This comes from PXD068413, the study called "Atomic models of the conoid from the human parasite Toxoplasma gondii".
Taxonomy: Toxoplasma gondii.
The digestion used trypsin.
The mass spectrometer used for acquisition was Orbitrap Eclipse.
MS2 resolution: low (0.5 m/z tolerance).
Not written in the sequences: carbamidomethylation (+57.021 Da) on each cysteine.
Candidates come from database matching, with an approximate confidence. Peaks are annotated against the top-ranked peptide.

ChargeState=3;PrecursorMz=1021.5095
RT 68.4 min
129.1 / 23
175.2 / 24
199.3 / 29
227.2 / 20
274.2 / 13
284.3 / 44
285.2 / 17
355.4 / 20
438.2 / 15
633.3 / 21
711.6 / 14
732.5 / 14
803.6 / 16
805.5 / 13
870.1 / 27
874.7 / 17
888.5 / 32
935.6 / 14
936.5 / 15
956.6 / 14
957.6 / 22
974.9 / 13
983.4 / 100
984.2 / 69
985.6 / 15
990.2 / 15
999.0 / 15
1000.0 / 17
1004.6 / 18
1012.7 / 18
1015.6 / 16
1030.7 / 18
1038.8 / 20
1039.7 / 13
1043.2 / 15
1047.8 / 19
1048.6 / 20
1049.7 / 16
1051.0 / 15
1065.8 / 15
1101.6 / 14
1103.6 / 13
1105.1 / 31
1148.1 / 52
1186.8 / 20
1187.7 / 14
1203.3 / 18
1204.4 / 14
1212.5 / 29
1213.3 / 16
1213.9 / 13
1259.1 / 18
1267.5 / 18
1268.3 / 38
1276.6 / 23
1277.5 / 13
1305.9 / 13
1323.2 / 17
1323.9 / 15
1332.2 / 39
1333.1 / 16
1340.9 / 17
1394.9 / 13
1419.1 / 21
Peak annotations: 175.2 [y1 +R] | 274.2 [y2 +V] | 936.5 [y7] | 1186.8 [y9 +HL] | 1394.9 [y11 +HA] | 983.4 [y16++] | 1148.1 [y19++ +SLE] | 1276.6 [y21++ +QE] | 1340.9 [y22++ +Q] | 1419.1 [y24++ +GV] | 227.2 [b2 +LI] | 284.3 [b3 +G] | 1323.9 [b12] | 199.3 [a2] | 1187.7 [y9 isotope]
Leading candidate: LIGVQQESLEPESEEHAHLYQLQ[Deamidated]EVR
How sure: 50%
Other candidates: LIGVQQESLEPESEEHAHLYQ[Deamidated]LQEVR 40%
Positional isomers that this scan does not fully resolve.
Taxon: Toxoplasma gondii